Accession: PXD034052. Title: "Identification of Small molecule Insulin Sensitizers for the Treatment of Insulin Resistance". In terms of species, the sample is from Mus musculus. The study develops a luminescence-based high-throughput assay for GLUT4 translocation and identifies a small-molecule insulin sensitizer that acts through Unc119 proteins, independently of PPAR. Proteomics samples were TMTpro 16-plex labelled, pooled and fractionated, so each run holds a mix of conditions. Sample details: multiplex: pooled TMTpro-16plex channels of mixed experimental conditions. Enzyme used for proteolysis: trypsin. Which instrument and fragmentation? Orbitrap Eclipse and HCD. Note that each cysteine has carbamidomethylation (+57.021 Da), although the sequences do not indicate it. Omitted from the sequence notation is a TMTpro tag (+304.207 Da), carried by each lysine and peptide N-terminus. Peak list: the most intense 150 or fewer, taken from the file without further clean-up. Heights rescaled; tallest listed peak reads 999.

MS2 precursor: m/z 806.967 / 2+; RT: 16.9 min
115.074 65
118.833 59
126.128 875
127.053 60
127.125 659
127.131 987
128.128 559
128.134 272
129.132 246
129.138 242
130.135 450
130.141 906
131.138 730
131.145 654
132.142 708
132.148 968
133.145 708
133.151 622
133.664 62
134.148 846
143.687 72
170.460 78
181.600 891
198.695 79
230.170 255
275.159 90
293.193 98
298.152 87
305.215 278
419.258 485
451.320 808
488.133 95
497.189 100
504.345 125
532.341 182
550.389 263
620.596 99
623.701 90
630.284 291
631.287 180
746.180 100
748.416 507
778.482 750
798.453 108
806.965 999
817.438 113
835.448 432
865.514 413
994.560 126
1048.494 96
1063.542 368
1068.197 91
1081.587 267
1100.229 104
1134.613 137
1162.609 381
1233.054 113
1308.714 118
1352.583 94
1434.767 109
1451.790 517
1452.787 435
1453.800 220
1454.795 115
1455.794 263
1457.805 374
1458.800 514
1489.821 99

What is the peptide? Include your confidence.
{"NLSESPMVK": 0.99}

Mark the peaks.
m/z 806.965: parent^2+
m/z 127.131: tag reporter
m/z 132.148: tag reporter
m/z 130.141: tag reporter
m/z 126.128: tag reporter
m/z 134.148: tag reporter
m/z 451.320: y1
m/z 778.482: y4
m/z 131.138: tag reporter
m/z 133.145: tag reporter
m/z 132.142: tag reporter
m/z 127.125: tag reporter
m/z 131.145: tag reporter
m/z 133.151: tag reporter
m/z 128.128: tag reporter
m/z 748.416: b4
m/z 419.258: b1
m/z 130.135: tag reporter
m/z 835.448: b5
m/z 865.514: y5
m/z 1162.609: b8
m/z 1063.542: b7
m/z 305.215: cleaved tag
m/z 128.134: tag reporter
m/z 1081.587: y7
m/z 550.389: y2
m/z 129.132: tag reporter
m/z 129.138: tag reporter
m/z 532.341: b2
m/z 1134.613: a8
m/z 994.560: y6
m/z 504.345: a2
m/z 817.438: b5-18
m/z 798.453: parent-17^2+

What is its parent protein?
Parkinson disease protein 7 homolog (Park7, Q99LX0), residues 81 to 89.

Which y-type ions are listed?
y1, y2, y4, y5, y6 and y7.